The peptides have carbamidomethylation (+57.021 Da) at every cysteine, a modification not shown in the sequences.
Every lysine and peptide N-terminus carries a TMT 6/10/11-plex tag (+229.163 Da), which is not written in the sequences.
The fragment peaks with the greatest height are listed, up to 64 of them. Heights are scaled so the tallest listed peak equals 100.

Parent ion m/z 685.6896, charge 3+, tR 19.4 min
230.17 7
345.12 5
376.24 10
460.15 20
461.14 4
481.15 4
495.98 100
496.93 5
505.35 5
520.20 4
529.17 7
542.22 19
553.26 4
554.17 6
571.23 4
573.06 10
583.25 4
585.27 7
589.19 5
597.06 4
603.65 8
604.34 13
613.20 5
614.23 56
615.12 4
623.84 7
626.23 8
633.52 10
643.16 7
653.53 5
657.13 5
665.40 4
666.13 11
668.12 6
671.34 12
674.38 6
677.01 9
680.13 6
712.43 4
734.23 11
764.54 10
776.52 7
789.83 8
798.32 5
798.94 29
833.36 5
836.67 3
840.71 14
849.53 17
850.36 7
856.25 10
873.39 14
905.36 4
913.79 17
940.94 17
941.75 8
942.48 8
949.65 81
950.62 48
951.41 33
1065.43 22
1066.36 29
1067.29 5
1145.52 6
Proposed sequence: DDEMETDKQEK, secure, 99%
Modified residues: only the fixed ones
Formula: C77[13C]12H146N17[15N]3O32S
Calculated monoisotopic mass: 2054.0446 Da
Precursor mass error: +1.1 ppm
Cleavages seen: 8 of 10
From protein: Proteasome activator complex subunit 2 (PSME2, Q9UL46)
Protein positions: 75-85
Neutral mass: 2054.047 Da
Order taken from the database: M4-E5, T6-D7
What each peak is: 495.98 = y4 2+; 1065.43 = b7; 460.15 = b2; 849.53 = b5; 840.71 = b10 2+; 604.34 = y6 2+; 734.23 = y8 2+; 633.52 = y3; 376.24 = y1; 856.25 = y10 2+; 850.36 = b5 iso1; 345.12 = b1; 589.19 = b3; 505.35 = y2; 461.14 = b2 iso1

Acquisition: Derived from Homo sapiens. Conditions of this sample: run type: fraction series; strain: Jurkat; material: cells; health: T-cell acute lymphoblastic leukemia cell line; time: 4 hours; tmt channels: vehicle (DMSO) x3, ALV1 1 µM, ALV2 1 µM; fraction: 1. Digestion enzyme: trypsin. The fragmentation method was CID, and the measurements were made on Orbitrap Fusion Lumos. Expect fragment mass errors of up to 0.5 m/z.